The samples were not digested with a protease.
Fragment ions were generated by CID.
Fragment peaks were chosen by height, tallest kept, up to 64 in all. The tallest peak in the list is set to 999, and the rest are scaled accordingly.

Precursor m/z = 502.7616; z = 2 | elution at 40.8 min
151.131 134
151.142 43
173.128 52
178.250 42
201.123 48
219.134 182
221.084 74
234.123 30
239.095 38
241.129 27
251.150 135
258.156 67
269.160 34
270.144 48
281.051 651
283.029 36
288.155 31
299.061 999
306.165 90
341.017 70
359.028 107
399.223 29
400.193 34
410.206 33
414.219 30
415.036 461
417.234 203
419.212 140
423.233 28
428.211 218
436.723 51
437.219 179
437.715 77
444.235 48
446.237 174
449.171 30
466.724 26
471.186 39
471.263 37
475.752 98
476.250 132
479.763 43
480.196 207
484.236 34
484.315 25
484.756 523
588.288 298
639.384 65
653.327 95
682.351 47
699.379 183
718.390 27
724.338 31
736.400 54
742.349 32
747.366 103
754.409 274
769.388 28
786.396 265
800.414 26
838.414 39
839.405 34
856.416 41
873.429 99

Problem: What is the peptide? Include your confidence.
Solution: TRWGSPTSL, 0.99

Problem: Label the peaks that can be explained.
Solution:
219.13,y2
417.23,y4
747.37,y7
258.16,b2
444.24,b3
588.29,b5
786.40,b7
437.22,b8++
201.12,y2-H2O
399.22,y4-H2O
241.13,b2-NH3
428.21,b8-H2O++

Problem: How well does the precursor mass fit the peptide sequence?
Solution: Error 0.0 ppm vs. calculated m/z 502.7616.

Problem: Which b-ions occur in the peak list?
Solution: b2, b3, b5, b7 and b8.

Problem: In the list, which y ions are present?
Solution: y2, y4 and y7.